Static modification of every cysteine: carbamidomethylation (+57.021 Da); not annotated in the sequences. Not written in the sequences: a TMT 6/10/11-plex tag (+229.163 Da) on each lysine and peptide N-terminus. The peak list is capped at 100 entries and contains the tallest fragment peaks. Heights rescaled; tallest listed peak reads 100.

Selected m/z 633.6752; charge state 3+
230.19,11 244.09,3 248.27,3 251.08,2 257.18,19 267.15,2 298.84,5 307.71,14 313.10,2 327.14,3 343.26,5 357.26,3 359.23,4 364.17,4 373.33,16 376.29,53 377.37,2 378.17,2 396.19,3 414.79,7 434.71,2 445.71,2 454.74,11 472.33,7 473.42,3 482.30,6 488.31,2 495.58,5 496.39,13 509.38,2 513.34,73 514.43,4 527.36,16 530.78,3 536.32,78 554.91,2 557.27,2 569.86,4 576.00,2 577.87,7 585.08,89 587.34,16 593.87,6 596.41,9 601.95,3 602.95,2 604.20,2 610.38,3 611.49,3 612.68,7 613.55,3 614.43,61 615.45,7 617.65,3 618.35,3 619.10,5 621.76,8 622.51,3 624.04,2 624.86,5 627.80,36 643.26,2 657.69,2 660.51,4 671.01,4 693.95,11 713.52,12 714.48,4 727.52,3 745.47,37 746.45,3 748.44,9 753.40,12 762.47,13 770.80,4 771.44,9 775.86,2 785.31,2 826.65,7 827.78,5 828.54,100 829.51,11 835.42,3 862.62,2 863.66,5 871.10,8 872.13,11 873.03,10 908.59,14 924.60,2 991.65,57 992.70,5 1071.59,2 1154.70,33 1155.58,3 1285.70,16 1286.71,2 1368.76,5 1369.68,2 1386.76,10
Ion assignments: y2^2+ (257.18); y3^2+ (307.71); b1 (359.23); y4^2+ (373.33); y1 (376.29); y1 M+1 (377.37); b5^2+ (414.79); y5^2+ (454.74); b2 (472.33); b6^2+ or y2-NH3 (496.39); y2 (513.34); y2 M+1 (514.43); y6-H2O^2+ (527.36); y6^2+ (536.32); b7^2+ (577.87); y7-H2O^2+ (585.08); y7^2+ (593.87); y3-H2O (596.41); y3 (614.43); y3 M+1 (615.45); precursor-H2O^3+ (627.80); b9^2+ (693.95); b4 (713.52); y4-H2O (727.52); y4 (745.47); y4 M+1 (746.45); b10-H2O^2+ (753.40); b5 (828.54); b5 M+1 (829.51); y5 (908.59); b6 (991.65); b6 M+1 (992.70); y6 (1071.59); b7 (1154.70); b7 M+1 (1155.58); b8 (1285.70); b8 M+1 (1286.71); b9-H2O (1368.76); b9 (1386.76)
Proposed peptides:
- ELLQDYYMTHK (confidence 99%)
Modified residues: only the fixed ones | Formula: C81[13C]8H137N17[15N]2O24S | Error: +1.3 ppm | Backbone bonds with an ion: 9 of 10 | Organism: Homo sapiens | Observed mass: 1898.004 Da | Residues the ladder does not order: L3-Q4

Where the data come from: Species sampled: Homo sapiens. Sample conditions: run type: fraction series; strain: Jurkat; material: cells; health: T-cell acute lymphoblastic leukemia cell line; time: 4 hours; tmt channels: vehicle (DMSO) x3, ALV1 1 µM, ALV2 1 µM; fraction: 15. Digestion: trypsin. Fragment spectra were generated by CID and measured on Orbitrap Fusion Lumos. Fragments were measured at unit resolution, so match them within 0.5 m/z.